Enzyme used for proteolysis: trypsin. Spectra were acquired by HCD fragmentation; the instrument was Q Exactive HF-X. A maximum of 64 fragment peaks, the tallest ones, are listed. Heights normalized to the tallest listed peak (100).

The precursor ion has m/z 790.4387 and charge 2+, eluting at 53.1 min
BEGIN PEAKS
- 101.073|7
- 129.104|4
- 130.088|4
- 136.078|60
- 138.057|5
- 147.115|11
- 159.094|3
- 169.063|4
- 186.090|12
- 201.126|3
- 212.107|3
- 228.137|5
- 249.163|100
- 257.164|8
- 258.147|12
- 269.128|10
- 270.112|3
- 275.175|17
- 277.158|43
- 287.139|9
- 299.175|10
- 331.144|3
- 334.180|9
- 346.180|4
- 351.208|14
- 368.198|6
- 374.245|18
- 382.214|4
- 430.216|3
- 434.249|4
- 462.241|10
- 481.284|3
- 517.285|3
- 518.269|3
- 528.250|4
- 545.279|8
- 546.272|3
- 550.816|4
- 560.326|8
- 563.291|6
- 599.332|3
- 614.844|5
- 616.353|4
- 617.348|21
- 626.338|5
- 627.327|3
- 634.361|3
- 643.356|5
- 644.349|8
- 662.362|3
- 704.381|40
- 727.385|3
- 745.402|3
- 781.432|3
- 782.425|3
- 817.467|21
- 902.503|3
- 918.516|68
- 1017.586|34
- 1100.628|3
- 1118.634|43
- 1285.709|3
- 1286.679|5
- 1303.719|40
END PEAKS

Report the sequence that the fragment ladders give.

The neutral mass is 1578.863 Da for the 2+ precursor at m/z 790.4387.

Stepping through the y ions from the C-terminus, beginning from water plus a proton (19.018):
y1 147.115: +128.097 = K
y2 275.175: +128.060 = Q
y3 374.245: +99.070 = V
y4 560.326: +186.081 = W
y5 617.348: +57.022 = G
y6 704.381: +87.033 = S
y7 817.467: +113.086 = L/I
y8 918.516: +101.049 = T
y9 1017.586: +99.070 = V
y10 1118.634: +101.048 = T
y12 1303.719: +185.085 = a gap, perhaps A + N, or G + Q
Last y -> MH+ (whole peptide): 276.15 = a gap, perhaps L/I + Y

Reading the b ions from the N-terminus, with a proton (1.007) as the start:
b2 277.158: +276.151 = a gap, perhaps L/I + Y
b3 334.180: +57.022 = G
b4 462.241: +128.061 = Q
b5 563.291: +101.050 = T
b6 662.362: +99.071 = V

Sequence with mass gaps: {276.151}GQTVTLSGWVQK. I and L are not distinguished.

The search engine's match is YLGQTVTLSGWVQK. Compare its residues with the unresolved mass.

276.151: YL, 276.147 by calculation
Its calculated mass is 1578.841 Da, and the precursor gives 1578.863.

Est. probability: 0.99
Ion assignments:
147.115	y1
275.175	y2
374.245	y3
560.326	y4
617.348	y5
704.381	y6
817.467	y7
918.516	y8
1017.586	y9
1118.634	y10
1303.719	y12
277.158	b2
334.180	b3
462.241	b4
563.291	b5
662.362	b6
129.104	y1-H2O
130.088	y1-NH3
257.164	y2-H2O
258.147	y2-NH3
1100.628	y10-H2O
550.816	y10-H2O++
614.844	y11-H2O++
1285.709	y12-H2O
1286.679	y12-NH3
643.356	y12-H2O++
545.279	b5-H2O
644.349	b6-H2O
745.402	b7-H2O
249.163	a2
634.361	a6
781.432	precursor-H2O++
186.090	int GQ
201.126	int TV
228.137	int VQ
269.128	int GQT-H2O
287.139	int GQT
299.175	int LGQ
331.144	int SGW
430.216	int SGWV
101.073	imm. Q
136.078	imm. Y
159.094	imm. W